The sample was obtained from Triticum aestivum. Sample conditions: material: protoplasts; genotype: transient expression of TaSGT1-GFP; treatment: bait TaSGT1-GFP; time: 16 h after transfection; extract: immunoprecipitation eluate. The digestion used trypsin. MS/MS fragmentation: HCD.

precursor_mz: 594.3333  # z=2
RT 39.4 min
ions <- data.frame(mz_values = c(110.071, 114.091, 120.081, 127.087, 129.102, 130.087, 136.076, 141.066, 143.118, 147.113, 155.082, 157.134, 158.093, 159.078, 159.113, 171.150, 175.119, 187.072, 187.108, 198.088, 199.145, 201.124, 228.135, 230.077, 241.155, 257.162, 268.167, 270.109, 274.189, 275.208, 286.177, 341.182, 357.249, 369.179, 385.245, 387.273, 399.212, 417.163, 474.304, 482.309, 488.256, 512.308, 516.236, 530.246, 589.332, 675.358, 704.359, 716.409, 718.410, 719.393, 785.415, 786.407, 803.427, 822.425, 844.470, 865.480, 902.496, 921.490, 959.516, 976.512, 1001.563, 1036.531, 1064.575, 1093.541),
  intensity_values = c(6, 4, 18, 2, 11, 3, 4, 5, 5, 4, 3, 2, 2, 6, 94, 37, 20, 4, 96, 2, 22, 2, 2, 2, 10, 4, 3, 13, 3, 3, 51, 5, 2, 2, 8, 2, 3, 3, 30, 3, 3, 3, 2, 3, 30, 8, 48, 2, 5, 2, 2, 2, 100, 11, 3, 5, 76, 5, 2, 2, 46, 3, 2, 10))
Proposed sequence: SVVVVDDSLVR, 0.70; alternatively SVVVVDDSIVR, 0.30
These differ only by I and L, which have the same mass.
Interpreted peaks (top candidate): y(1) = 175.119; y(2) = 274.189; y(3) = 387.273; y(4) = 474.304; y(5) = 589.332; y(6) = 704.359; y(7) = 803.427; y(8) = 902.496; y(9) = 1001.563; b(2) = 187.108; b(3) = 286.177; b(4) = 385.245; y(1)-NH3 = 158.093; y(2)-NH3 = 257.162; y(7)-H2O = 785.415; y(7)-NH3 = 786.407; b(3)-H2O = 268.167; a(2) = 159.113; a(4) = 357.249; int(VV-CO) = 171.150; int(VV) = 199.145; int(SL) = 201.124; int(VDDS) = 417.163